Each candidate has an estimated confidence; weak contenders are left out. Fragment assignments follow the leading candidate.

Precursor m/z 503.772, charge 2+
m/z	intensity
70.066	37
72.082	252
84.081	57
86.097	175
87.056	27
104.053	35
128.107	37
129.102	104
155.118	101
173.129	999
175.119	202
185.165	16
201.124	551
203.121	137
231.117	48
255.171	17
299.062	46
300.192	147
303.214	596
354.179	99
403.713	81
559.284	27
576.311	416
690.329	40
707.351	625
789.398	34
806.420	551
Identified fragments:
Imm-V 72.08
Imm-K-NH3 84.08
Imm-L/I 86.10
Imm-M 104.05
a2 173.13
y1 175.12
b2 201.12
int VM-CO 203.12
int VM 231.12
b3 300.19
y2 303.21
y6 2+ 354.18
y7 2+ 403.71
y5-NH3 559.28
y5 576.31
y6-NH3 690.33
y6 707.35
y7-NH3 789.40
y7 806.42
Best candidate: SIVMASDKR (confident, 99%)
Calculated monoisotopic mass: 1005.5277 Da
Matched intensity: 93%
Measured neutral mass: 1005.529 Da
Stretches of unproven order: S1-I2, A5-D7

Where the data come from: The sample was sourced from Rattus norvegicus. Recorded for this sample: method: nanoLC-MS/MS, data-dependent acquisition, label-free. The peptides result from digestion with trypsin.